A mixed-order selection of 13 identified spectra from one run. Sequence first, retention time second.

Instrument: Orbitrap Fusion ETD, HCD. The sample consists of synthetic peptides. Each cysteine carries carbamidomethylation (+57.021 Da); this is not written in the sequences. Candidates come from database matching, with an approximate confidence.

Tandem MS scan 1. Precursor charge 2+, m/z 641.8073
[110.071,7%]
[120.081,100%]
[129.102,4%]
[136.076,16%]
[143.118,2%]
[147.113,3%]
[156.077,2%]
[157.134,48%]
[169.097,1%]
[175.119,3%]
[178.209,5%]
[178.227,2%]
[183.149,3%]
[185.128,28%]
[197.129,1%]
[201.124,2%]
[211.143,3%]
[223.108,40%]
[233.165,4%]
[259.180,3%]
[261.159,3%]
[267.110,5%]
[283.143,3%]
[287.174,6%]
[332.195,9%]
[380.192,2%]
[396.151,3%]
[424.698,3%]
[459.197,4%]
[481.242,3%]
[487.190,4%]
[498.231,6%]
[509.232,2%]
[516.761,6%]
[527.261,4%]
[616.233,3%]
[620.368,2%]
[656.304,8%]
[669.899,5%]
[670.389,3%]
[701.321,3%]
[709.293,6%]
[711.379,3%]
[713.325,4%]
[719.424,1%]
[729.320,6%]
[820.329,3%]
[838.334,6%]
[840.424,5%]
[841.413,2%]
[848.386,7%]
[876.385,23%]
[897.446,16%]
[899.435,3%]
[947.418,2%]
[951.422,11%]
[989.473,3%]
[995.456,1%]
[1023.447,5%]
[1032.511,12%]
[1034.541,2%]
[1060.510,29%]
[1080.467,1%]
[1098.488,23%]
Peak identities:
110.071,immonium H
120.081,immonium F
136.076,immonium Y
157.134,a2
185.128,b2
223.108,y2
233.165,LF-CO internal
261.159,LF internal
267.110,EH internal
332.195,b3
380.192,LEH internal
396.151,EHE internal
487.190,HEGY internal
509.232,LEHE internal
527.261,FLEH internal
709.293,y6
711.379,b6
820.329,y7-H2O
838.334,y7
840.424,b7
897.446,b8
951.422,y8
1032.511,a9
1060.510,b9
1098.488,y9
Interpretation: ALFLEHEGYFG
Reliability: 99%
tR = 43.6 min

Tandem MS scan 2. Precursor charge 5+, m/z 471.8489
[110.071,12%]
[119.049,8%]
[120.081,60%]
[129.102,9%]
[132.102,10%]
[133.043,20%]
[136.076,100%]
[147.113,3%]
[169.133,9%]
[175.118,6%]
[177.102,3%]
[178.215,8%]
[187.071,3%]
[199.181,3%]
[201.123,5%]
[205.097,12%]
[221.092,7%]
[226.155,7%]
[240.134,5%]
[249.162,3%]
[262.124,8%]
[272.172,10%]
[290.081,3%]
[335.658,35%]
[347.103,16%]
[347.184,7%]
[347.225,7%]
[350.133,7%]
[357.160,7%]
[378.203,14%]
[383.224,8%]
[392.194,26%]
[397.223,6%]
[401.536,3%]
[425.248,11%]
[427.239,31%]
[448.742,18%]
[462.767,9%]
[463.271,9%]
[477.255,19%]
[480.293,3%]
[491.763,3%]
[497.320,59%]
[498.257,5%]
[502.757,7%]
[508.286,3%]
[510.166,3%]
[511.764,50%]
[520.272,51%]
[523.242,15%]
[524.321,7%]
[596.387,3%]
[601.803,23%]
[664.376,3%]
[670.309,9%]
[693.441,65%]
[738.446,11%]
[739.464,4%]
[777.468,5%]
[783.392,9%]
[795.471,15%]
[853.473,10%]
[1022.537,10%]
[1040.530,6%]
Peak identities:
110.071,immonium H
120.081,immonium F
133.043,immonium C(cam)
136.076,immonium Y
175.118,y1
187.071,GE internal
201.123,SI internal
221.092,YG internal
226.155,PK internal
249.162,y4++
262.124,b4++
272.172,y2
290.081,EC internal
335.658,b5++
347.103,GEC internal
347.184,y9+++
347.225,y6++
350.133,YGE internal
357.160,CPV internal
401.536,y10+++
427.239,y7++
448.742,b7++
477.255,b8++
480.293,y4-NH3
491.763,y8++
497.320,y4
510.166,YGEC internal
511.764,b9-H2O++
520.272,y9++
523.242,b4
596.387,y5
601.803,y10++
670.309,b5
693.441,y6
783.392,b6
853.473,y7
1040.530,b9
Interpretation: HTFHFLLGSIYGECPVPKPR
Reliability: 99%
tR = 40.5 min

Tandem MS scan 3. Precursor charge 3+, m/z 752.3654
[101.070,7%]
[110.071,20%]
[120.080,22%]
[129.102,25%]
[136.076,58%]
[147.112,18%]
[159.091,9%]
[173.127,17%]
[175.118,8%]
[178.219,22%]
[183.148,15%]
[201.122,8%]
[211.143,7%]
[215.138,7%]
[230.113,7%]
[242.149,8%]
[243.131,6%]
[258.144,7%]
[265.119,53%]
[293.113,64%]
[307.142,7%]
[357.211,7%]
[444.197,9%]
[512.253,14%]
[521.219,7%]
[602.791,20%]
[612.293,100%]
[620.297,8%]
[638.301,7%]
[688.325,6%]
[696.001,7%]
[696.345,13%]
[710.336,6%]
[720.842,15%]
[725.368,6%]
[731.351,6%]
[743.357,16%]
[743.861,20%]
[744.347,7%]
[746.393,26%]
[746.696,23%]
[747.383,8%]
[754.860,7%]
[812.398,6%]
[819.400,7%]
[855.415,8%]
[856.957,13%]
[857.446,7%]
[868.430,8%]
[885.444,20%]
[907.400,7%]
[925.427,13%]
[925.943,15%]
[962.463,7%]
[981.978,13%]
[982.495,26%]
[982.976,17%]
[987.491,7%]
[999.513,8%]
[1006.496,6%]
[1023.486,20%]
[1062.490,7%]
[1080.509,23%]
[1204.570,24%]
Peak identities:
101.070,immonium Q
110.071,immonium H
129.102,y1-H2O
136.076,immonium Y
147.112,y1
173.127,SI-CO internal
183.148,IP-CO internal
201.122,SI internal
211.143,IP internal
215.138,EI-CO internal
243.131,EI internal
265.119,a2
293.113,b2
307.142,y2
444.197,y3
512.253,y9++
521.219,b4
612.293,y5
620.297,b5
710.336,y13-NH3++
725.368,y6
746.696,precursor-NH3+++
812.398,y7
819.400,b7
925.427,y17++
925.943,y17++ isotope
981.978,y18++
982.495,y18++ isotope
1006.496,y9-NH3
1023.486,y9
1062.490,b9
1080.509,y10
Interpretation: YEIDVQAQDLGPNSIPAHCK
Reliability: 99%
tR = 34.9 min

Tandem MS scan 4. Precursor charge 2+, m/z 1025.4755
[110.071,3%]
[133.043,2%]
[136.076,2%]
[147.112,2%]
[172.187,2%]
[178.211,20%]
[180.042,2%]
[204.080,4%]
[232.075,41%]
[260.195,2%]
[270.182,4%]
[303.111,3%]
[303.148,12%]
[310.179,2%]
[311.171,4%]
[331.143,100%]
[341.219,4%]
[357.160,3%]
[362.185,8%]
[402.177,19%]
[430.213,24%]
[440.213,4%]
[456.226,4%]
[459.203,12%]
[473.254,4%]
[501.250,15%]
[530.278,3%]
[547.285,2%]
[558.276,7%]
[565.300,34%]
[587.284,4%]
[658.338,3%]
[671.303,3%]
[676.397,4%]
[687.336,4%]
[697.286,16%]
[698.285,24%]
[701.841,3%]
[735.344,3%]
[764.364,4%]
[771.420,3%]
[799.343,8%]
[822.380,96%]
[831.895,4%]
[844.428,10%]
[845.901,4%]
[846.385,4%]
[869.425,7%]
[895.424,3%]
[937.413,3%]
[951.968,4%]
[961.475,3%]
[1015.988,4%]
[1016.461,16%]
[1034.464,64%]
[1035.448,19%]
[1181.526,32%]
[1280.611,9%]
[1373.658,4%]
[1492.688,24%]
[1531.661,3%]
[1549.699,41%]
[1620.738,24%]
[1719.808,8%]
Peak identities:
133.043,a1
136.076,immonium Y
147.112,y1
204.080,a2
232.075,b2
270.182,AVV internal
303.148,a3
310.179,y2
331.143,b3
341.219,AVVA internal
430.213,b4
473.254,a5
501.250,b5
530.278,a6
547.285,y5-H2O
558.276,b6
565.300,y5
671.303,PDVFPD internal
822.380,y7
869.425,b9
937.413,y8
1034.464,y9
1181.526,y10
1280.611,y11
1492.688,y13
1531.661,y14-H2O
1549.699,y14
1620.738,y15
1719.808,y16
Interpretation: CAVVAGPDVFPDPCPGTYK
Reliability: 99%
tR = 40.3 min

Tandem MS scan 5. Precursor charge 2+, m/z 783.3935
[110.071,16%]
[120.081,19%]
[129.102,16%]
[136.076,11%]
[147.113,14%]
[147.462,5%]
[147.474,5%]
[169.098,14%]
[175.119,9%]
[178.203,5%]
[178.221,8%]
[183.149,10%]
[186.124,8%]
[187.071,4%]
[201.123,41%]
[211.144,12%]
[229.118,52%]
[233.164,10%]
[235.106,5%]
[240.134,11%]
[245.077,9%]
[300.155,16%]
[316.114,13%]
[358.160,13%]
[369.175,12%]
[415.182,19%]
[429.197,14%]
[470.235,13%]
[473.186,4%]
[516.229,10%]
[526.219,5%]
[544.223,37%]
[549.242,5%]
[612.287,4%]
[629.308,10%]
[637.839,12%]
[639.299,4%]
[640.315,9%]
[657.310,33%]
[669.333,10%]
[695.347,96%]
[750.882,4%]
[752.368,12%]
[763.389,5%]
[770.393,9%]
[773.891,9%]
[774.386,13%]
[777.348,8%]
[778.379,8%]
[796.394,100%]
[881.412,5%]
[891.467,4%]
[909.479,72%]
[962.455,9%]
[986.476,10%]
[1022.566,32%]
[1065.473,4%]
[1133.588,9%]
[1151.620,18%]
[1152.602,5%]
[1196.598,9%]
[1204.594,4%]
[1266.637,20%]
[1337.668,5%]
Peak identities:
110.071,immonium H
129.102,y1-H2O
147.113,y1
187.071,AD internal
201.123,a2
229.118,b2
245.077,DE internal
300.155,b3
316.114,ADE internal
358.160,DEL internal
415.182,b4
429.197,LADE internal
470.235,y4
516.229,a5
526.219,b5-H2O
544.223,b5
549.242,PQGHE internal
629.308,a6
639.299,b6-H2O
657.310,b6
669.333,y12++
695.347,y6
770.393,b7
774.386,precursor-H2O++
778.379,y7-H2O
796.394,y7
891.467,y8-H2O
909.479,y8
1022.566,y9
1133.588,y10-H2O
1266.637,y11
1337.668,y12
Interpretation: DLADELITPQGHEK
Reliability: 99%
tR = 35.5 min

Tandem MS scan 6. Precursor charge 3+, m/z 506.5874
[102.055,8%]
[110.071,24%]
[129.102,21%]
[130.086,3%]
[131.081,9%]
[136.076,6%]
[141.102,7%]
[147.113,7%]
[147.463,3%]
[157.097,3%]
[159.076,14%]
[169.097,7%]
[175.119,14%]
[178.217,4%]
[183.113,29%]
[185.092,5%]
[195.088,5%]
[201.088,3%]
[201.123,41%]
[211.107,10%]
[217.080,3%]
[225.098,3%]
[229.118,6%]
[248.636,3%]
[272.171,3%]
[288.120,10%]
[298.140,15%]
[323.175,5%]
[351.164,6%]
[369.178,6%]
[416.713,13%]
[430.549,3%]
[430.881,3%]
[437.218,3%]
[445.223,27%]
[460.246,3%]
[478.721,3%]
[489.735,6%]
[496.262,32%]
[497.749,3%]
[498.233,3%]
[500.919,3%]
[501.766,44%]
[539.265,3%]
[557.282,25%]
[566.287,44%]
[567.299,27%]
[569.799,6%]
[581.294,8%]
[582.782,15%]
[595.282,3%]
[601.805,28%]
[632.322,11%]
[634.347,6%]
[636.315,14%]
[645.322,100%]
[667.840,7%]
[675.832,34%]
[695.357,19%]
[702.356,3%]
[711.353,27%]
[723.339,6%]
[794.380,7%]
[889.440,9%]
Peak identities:
102.055,a1
110.071,immonium H
131.081,SA-CO internal
141.102,AP-CO internal
157.097,PS-CO internal
159.076,SA internal
169.097,AP internal
175.119,y1
185.092,PS internal
195.088,GH internal
201.088,AE internal
201.123,a2
211.107,b2-H2O
225.098,SH internal
229.118,b2
248.636,y4++
288.120,SAE internal
298.140,b3-H2O
369.178,b4-H2O
416.713,y7++
430.549,y12+++
430.881,y12+++ isotope
437.218,ELGH internal
445.223,y8++
496.262,y4
501.766,y9++
557.282,y10-H2O++
566.287,y10++
567.299,y5
595.282,b12-NH3++
601.805,y11++
636.315,y12-H2O++
645.322,y12++
695.357,y6
889.440,y8
Interpretation: EVSAELGHQAPSHR
Reliability: 99%
tR = 16.1 min

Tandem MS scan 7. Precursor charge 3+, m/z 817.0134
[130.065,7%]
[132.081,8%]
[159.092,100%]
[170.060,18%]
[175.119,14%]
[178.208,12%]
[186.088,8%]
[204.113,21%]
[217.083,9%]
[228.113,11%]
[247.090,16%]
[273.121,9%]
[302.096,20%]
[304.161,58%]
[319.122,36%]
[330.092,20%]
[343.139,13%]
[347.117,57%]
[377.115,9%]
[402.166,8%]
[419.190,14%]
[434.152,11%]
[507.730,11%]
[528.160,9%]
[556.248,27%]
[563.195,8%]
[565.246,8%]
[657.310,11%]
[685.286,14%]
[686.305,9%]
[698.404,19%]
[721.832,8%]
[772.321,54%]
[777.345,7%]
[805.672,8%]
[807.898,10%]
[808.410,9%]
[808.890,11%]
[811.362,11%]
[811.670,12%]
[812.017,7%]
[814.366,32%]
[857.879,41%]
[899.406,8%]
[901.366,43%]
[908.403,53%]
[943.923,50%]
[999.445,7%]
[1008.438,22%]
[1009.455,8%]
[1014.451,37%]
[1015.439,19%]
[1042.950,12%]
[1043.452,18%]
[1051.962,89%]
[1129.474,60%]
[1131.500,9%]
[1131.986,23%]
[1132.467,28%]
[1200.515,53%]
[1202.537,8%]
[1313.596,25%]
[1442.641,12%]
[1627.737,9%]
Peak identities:
159.092,immonium W
175.119,y1
186.088,GQ internal
217.083,SE internal
273.121,SGQ internal
304.161,y2
319.122,a2
347.117,b2
377.115,CSE internal
402.166,y3-NH3
419.190,y3
434.152,b3
507.730,y8++
556.248,y4
563.195,b4
565.246,y9++
657.310,y11++
685.286,y5
721.832,y12++
772.321,y6
777.345,y13-NH3++
814.366,y14++
857.879,y15++
899.406,y16-H2O++
901.366,y7
908.403,y16++
943.923,y17++
999.445,y18-H2O++
1008.438,y18++
1014.451,y8
1015.439,y8 isotope
1042.950,y19-H2O++
1043.452,y19-NH3++
1051.962,y19++
1129.474,y9
1131.986,y20++
1200.515,y10
1313.596,y11
1442.641,y12
1627.737,y14
Interpretation: WCSEATSGQELADLESEHDER
Reliability: 99%
tR = 34.0 min

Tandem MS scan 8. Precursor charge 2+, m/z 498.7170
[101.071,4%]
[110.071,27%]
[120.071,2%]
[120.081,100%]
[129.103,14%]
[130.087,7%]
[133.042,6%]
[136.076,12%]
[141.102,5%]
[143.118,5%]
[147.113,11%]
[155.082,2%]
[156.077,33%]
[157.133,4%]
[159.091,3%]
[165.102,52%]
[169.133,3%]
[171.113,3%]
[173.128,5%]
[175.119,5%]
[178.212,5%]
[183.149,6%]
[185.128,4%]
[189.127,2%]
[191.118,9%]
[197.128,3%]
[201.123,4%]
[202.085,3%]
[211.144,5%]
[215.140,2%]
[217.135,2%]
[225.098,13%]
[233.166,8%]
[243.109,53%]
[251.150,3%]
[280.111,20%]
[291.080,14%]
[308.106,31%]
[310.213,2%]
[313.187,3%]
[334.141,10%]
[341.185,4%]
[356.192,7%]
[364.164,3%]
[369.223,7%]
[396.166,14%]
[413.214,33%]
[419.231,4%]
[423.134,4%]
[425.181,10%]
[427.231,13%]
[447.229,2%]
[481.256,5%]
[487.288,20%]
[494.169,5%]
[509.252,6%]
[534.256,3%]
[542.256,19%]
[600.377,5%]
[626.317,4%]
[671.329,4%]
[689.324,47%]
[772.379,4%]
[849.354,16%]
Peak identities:
110.071,immonium H
120.081,immonium F
133.042,immonium C(cam)
156.077,y1
157.133,AI-CO internal
173.128,IS-CO internal
185.128,AI internal
201.123,IS internal
225.098,y2-H2O
243.109,y2
280.111,a2
308.106,b2
334.141,FDA internal
356.192,y3
423.134,CFD internal
425.181,y7++
427.231,y4
447.229,FDAI internal
494.169,CFDA internal
542.256,y5
689.324,y6
849.354,y7
Interpretation: FCFDAISH
Reliability: 99%
tR = 36.8 min

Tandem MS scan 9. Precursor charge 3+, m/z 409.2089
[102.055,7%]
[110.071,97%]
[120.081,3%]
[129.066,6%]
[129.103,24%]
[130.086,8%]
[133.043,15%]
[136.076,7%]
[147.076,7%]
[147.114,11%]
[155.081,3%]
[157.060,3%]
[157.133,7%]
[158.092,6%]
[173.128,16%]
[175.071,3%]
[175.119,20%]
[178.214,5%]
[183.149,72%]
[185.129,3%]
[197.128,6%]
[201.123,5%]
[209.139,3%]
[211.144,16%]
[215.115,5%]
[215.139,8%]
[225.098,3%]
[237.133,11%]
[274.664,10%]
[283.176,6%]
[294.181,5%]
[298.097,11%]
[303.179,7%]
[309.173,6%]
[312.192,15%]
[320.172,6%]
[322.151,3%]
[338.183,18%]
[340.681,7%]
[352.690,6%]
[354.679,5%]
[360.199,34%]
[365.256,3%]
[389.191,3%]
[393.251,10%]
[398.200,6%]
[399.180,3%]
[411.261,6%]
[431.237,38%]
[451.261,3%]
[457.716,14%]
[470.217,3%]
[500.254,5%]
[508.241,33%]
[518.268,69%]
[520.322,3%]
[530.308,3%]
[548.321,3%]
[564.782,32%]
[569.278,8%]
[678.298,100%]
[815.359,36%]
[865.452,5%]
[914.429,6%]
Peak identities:
110.071,immonium H
129.066,AG internal
133.043,immonium C(cam)
158.092,y1-NH3
173.128,TV-CO internal
175.119,y1
183.149,a2
197.128,IT-H2O internal
201.123,TV internal
209.139,VH-CO internal
211.144,b2
215.115,y2-NH3
215.139,IT internal
237.133,VH internal
274.664,b5++
294.181,b3-H2O
298.097,HC internal
303.179,y3
312.192,b3
320.172,TVH-H2O internal
338.183,TVH internal
354.679,b6++
360.199,y4
389.191,b7-H2O++
393.251,b4-H2O
398.200,b7++
399.180,y8-H2O++
411.261,b4
431.237,y5
451.261,ITVH internal
457.716,y9++
500.254,y6-H2O
508.241,y10++
518.268,y6
520.322,a5
530.308,b5-H2O
548.321,b5
564.782,y11++
678.298,y7
815.359,y8
914.429,y9
Interpretation: PITVHCSAGAGR
Reliability: 99%
tR = 15.5 min

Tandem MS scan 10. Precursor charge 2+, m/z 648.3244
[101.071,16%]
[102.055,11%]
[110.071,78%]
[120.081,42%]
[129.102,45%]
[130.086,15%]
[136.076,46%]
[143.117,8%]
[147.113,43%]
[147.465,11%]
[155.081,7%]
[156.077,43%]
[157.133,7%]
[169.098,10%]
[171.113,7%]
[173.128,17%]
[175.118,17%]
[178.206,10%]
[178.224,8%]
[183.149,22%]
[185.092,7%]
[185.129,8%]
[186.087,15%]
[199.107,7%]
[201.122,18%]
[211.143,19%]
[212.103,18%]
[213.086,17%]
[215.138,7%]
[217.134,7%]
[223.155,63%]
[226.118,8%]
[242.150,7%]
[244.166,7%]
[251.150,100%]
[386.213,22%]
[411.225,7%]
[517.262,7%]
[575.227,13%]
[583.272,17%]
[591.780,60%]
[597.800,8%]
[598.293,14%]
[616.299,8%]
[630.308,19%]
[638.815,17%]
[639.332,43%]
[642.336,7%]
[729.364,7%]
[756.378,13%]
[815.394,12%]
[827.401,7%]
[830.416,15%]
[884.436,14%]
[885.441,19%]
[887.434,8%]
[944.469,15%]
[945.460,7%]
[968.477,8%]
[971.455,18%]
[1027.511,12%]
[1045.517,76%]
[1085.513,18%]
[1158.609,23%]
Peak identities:
110.071,immonium H
156.077,y1
183.149,a2
211.143,b2
583.272,y11-NH3++
591.780,y11++
639.332,b7
756.378,y6
827.401,y7
884.436,y8
971.455,y9
1085.513,y10
Interpretation: IPNSGAVDWTVH
Reliability: 99%
tR = 34.2 min

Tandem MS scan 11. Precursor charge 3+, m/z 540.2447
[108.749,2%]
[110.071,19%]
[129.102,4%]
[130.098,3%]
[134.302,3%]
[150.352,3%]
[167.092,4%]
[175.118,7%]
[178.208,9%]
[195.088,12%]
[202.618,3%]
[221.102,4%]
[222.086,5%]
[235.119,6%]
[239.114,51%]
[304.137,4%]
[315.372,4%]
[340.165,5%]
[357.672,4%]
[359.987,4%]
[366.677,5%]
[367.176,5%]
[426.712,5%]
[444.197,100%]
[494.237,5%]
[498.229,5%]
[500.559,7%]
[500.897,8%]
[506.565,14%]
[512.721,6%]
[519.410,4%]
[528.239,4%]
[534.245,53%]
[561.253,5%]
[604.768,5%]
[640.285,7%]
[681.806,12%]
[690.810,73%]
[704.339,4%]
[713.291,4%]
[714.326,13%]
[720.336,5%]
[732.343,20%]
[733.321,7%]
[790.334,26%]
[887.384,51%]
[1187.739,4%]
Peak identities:
110.071,immonium H
175.118,y1
221.102,b2-H2O
235.119,PH internal
239.114,b2
340.165,b3
357.672,b7-H2O++
366.677,b7++
444.197,y9++
498.229,b5
506.565,y15+++
512.721,y10++
534.245,precursor-H2O+++
561.253,y11++
604.768,y12++
640.285,y13++
681.806,y14-H2O++
690.810,y14++
704.339,a7
714.326,b7-H2O
732.343,b7
733.321,y7
790.334,y8
887.384,y9
Interpretation: THTASPHPGGAEEGDR
Reliability: 99%
tR = 10.2 min

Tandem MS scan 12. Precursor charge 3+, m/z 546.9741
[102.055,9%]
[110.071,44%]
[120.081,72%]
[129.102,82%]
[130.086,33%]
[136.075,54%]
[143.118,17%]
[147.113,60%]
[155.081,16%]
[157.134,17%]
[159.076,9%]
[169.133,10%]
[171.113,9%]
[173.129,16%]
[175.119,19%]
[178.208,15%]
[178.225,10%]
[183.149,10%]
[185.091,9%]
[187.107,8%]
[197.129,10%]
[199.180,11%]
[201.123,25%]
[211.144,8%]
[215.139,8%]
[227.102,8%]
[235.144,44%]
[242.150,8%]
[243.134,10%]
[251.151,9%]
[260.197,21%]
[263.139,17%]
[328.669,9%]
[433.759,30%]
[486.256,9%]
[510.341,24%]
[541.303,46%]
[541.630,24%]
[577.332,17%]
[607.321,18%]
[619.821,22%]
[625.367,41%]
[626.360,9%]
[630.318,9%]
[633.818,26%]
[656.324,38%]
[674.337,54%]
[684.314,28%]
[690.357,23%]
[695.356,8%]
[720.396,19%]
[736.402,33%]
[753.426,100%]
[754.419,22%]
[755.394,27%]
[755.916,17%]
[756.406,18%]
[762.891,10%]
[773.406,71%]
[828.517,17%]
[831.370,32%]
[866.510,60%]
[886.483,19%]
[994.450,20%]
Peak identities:
102.055,immonium E
110.071,immonium H
129.102,y1-H2O
130.086,y1-NH3
147.113,y1
187.107,SV internal
197.129,IT-H2O internal
215.139,IT internal
227.102,b2-NH3
242.150,LQ internal
243.134,EI internal
251.151,HL internal
260.197,y2
328.669,b6-H2O++
433.759,y7++
486.256,b4
510.341,y4
541.303,precursor-NH3+++
541.630,precursor-NH3+++ isotope
577.332,y10++
625.367,y5
626.360,y5 isotope
633.818,b11++
656.324,b6-H2O
674.337,b6
690.357,b12++
736.402,y6-NH3
753.426,y6
754.419,y6 isotope
755.394,b7-H2O
755.916,y13++
756.406,y13++ isotope
773.406,b7
866.510,y7
886.483,b8
Interpretation: KDEITSVLQDHLIK
Reliability: 99%
tR = 38.6 min

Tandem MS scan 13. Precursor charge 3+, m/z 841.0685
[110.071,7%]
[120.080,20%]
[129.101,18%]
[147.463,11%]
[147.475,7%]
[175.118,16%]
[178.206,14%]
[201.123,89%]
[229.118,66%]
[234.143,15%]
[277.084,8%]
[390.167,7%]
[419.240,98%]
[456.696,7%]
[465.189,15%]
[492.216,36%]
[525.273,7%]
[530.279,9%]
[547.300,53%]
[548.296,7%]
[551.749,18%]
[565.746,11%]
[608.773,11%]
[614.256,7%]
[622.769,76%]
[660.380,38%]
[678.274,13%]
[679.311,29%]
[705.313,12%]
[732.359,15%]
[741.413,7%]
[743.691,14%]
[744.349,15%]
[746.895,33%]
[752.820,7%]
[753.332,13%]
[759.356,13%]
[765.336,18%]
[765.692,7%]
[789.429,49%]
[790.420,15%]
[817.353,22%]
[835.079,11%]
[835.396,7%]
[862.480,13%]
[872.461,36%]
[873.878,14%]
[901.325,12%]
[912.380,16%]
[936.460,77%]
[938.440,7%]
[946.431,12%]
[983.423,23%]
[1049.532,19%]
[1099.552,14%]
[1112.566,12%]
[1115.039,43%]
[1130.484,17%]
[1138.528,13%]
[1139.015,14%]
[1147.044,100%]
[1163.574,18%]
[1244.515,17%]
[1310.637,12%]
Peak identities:
110.071,immonium H
120.080,immonium F
175.118,y1
201.123,a2
229.118,b2
277.084,M(ox)E internal
390.167,IM(ox)E internal
419.240,y3
525.273,y8++
530.279,y4-NH3
547.300,y4
548.296,y4 isotope
660.380,y5
678.274,PGEQEH internal
789.429,y6
790.420,y6 isotope
835.079,precursor-H2O+++
835.396,precursor-NH3+++
872.461,y7-CH4SO
936.460,y7
1049.532,y8
1115.039,y19-CH4SO++
1138.528,y19-NH3++
1139.015,y19-NH3++ isotope
1147.044,y19++
1163.574,y9
1310.637,y10
Interpretation: VEPGEQEHSFAFNIM(ox)EIQPFR
Reliability: 99%
tR = 47.0 min